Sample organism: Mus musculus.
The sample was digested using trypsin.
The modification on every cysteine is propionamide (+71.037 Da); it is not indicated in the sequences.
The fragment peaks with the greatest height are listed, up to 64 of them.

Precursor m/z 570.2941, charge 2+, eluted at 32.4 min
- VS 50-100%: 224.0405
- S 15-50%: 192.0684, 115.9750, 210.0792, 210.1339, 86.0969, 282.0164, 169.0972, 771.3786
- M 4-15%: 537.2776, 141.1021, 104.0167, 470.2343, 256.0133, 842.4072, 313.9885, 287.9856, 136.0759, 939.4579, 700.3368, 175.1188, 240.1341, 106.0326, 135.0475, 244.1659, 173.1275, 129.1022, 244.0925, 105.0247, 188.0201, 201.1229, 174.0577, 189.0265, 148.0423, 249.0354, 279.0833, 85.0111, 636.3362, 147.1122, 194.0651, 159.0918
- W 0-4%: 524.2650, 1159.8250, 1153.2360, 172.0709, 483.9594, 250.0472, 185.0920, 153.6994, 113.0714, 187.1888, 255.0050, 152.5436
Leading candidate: LSPAAYYAQR
Confidence in the match: 0.99
Mods: none
Formula: C52H78N14O15
Calculated monoisotopic mass: 1138.5771 Da
Intensity explained: 23%
Backbone bonds with an ion: 6 of 9
Protein match: Activating molecule in BECN1-regulated autophagy protein 1 (Ambra1, A2AH22)
Protein positions: 722-731
Organism: Mus musculus
Measured neutral mass: 1138.574 Da
Stretches of unproven order: L1-S2, Y7-Q9
Fragment annotation: {"175.1188": "y1", "537.2776": "y4", "700.3368": "y5", "771.3786": "y6", "842.4072": "y7", "939.4579": "y8", "470.2343": "y8(2+)", "201.1229": "b2", "173.1275": "a2", "240.1341": "int. PAA", "86.0969": "imm L/I", "136.0759": "imm Y"}